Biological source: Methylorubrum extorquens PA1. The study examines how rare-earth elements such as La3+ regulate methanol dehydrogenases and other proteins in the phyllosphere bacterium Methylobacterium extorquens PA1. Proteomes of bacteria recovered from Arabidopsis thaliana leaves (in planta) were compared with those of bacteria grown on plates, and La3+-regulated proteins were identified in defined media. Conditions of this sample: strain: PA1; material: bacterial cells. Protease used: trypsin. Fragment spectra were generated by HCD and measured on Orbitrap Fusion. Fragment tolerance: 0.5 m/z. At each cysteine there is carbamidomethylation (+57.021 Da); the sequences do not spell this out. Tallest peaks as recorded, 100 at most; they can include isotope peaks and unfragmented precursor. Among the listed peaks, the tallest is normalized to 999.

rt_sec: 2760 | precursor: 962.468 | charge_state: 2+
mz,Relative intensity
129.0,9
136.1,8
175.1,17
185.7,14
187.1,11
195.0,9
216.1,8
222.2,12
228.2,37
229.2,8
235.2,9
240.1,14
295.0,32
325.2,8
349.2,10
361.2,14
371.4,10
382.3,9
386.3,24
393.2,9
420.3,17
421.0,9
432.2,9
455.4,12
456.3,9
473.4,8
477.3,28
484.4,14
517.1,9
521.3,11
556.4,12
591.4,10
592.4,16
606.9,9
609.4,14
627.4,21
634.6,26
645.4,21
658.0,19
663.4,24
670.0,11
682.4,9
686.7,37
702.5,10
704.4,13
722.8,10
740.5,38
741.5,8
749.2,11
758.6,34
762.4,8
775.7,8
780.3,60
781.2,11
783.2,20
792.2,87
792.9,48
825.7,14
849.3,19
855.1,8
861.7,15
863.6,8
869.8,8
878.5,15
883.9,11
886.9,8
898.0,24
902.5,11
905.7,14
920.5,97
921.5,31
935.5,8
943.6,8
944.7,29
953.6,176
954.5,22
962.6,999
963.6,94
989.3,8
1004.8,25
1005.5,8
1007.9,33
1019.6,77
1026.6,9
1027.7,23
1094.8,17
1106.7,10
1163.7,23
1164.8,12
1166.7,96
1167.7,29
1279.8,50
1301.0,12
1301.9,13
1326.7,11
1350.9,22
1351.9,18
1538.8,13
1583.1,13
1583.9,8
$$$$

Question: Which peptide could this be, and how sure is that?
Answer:
1) EKQSTAIFVGGGDMAAGER, confident, 99%

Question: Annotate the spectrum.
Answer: [(361.2, "y3"), (386.3, "b3"), (455.4, "b4-H2O"), (473.4, "b4"), (556.4, "b5-H2O"), (627.4, "b6-H2O"), (634.6, "y6"), (645.4, "b6"), (740.5, "b7-H2O"), (758.6, "b7"), (863.6, "y9"), (902.5, "y10-H2O"), (905.7, "b8"), (920.5, "y10"), (921.5, "y10 13C"), (953.6, "precursor-H2O++"), (1004.8, "b9"), (1019.6, "y11"), (1166.7, "y12"), (1167.7, "y12 13C"), (1279.8, "y13"), (1350.9, "y14"), (1351.9, "y14 13C"), (1538.8, "y16")]

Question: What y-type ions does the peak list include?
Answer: y3, y6, y9, y10, y11, y12, y13, y14 and y16.

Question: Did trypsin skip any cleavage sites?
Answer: 1 found, after K2.